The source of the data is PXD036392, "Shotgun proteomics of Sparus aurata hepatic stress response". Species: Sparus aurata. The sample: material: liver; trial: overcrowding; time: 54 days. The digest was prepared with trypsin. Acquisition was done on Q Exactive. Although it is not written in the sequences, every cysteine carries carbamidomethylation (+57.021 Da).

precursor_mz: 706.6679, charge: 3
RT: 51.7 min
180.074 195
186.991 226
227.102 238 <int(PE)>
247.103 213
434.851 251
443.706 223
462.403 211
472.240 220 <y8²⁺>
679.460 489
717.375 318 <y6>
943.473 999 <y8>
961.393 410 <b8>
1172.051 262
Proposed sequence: AMDEKQEELTPEEQLAEK
P(correct): 0.60
Precursor neutral mass: 2116.982 Da